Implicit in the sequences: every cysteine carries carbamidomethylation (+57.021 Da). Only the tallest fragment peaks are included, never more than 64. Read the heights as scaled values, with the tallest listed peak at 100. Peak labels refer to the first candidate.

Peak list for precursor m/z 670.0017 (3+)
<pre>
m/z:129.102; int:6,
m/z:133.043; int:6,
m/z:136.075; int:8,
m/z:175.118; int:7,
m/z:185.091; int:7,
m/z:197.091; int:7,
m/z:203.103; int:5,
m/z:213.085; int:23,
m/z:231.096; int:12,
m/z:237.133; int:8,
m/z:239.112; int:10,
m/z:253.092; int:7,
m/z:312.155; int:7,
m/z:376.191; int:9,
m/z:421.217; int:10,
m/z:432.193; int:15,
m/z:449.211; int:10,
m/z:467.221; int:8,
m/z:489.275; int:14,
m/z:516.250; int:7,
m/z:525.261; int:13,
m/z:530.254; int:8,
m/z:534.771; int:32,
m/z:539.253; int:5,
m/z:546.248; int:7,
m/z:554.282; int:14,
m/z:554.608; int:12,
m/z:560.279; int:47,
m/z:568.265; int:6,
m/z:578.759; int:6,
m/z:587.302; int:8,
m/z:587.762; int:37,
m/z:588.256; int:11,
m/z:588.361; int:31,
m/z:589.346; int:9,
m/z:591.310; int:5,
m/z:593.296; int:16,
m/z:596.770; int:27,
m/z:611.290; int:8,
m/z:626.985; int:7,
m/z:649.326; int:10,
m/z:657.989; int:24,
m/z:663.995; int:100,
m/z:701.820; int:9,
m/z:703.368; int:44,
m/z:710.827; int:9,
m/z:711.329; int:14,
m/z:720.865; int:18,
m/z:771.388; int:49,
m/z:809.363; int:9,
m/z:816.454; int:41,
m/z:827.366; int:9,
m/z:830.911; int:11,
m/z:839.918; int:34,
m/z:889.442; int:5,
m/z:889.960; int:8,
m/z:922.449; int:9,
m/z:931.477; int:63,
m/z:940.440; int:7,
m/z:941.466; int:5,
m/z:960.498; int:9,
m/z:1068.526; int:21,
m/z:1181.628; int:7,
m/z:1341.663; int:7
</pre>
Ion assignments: 175.118 (y1 +R) | 376.191 (y3 +NS) | 489.275 (y4 +I) | 703.368 (y6 +DV) | 816.454 (y7 +I) | 931.477 (y8 +D) | 1068.526 (y9 +H) | 534.771 (y9^2+) | 1181.628 (y10 +L) | 591.310 (y10^2+) | 1341.663 (y11 +C) | 720.865 (y12^2+ +V) | 771.388 (y13^2+ +T) | 839.918 (y14^2+ +H) | 560.279 (y14^3+) | 889.442 (y15^2+ +V) | 626.985 (y16^3+ +T) | 231.096 (b2 +ET) | 467.221 (b4 +VH) | 568.265 (b5 +T) | 827.366 (b7 +VC) | 940.440 (b8 +L) | 539.253 (b9^2+ +H) | 596.770 (b10^2+ +D) | 710.827 (b12^2+ +ID) | 830.911 (y14-H2O^2+) | 213.085 (b2-H2O) | 312.155 (b3-H2O) | 449.211 (b4-H2O) | 649.326 (b6-H2O) | 809.363 (b7-H2O) | 922.449 (b8-H2O) | 530.254 (b9-H2O^2+) | 587.762 (b10-H2O^2+) | 701.820 (b12-H2O^2+) | 203.103 (a2) | 663.995 (precursor-H2O^3+) | 237.133 (internal VH) | 239.112 (internal HT) | 253.092 (internal HD) | 133.043 (C(cam) immonium) | 711.329 (b12^2+ isotope)
Proposed peptide: ETVHTVCLHDIDVINSR
Reliability: 99%
Close rivals: nothing close
Modifications: only the fixed ones
Formula: C84H138N26O29S
Monoisotopic mass: 2006.9844 Da
Intensity explained: 76%
Bond coverage: 15 of 16
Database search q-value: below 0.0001
Protein's organism: Caenorhabditis elegans

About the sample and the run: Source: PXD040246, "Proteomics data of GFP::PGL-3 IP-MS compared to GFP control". The sample was taken from Caenorhabditis elegans. Conditions of this sample: material: embryos; treatment: heat stress (26 °C); extract: GFP-Trap immunoprecipitation. enzyme=trypsin. The measurements used Orbitrap Exploris 480 as the mass spectrometer and HCD for fragmentation.